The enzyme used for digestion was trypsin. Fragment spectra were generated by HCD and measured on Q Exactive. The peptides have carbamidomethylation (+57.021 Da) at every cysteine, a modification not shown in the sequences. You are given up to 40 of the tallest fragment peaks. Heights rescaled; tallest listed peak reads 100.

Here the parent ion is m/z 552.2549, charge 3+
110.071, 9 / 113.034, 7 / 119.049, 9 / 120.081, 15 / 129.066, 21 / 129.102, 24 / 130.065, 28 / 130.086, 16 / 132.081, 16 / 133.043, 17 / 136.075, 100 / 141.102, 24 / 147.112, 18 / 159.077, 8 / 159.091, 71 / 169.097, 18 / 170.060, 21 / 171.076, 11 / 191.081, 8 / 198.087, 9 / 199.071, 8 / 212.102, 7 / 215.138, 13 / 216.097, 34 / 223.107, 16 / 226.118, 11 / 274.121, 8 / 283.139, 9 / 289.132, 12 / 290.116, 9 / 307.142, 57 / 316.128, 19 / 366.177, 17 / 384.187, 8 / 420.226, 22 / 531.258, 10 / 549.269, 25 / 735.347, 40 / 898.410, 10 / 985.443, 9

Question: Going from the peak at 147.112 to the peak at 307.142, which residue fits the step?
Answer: The gap is 160.030, which matches cysteine (C) with carbamidomethylation, residue mass 160.031.

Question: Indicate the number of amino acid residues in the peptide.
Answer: 15 residues long.

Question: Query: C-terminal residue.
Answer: That is lysine (K).

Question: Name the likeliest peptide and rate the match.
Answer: TNPAGGTASYWEICK
Estimated confidence: 99%
Not ruled out: none

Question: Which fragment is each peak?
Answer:
136.075  Imm-Y
159.091  Imm-W
307.142  y(2)
735.347  y(5)
216.097  b(2)
549.269  y(4)
141.102  int PA-CO
129.102  y(1)-H2O
420.226  y(3)
129.066  int AG
316.128  int WE
169.097  int PA
147.112  y(1)
366.177  b(4)-H2O
133.043  Imm-C(cam)
130.086  y(1)-NH3
289.132  y(2)-H2O
226.118  int PAG
531.258  y(4)-H2O
898.410  y(6)
290.116  y(2)-NH3
283.139  int NPA
198.087  b(2)-H2O
985.443  y(7)
199.071  b(2)-NH3
274.121  int IC
384.187  b(4)
159.077  int GT
212.102  int NP

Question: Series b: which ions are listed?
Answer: b2 and b4.

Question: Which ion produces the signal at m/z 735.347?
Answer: The peak at m/z 735.347 is assigned to y(5), which represents the last 5 residues (WEICK), charge 1+.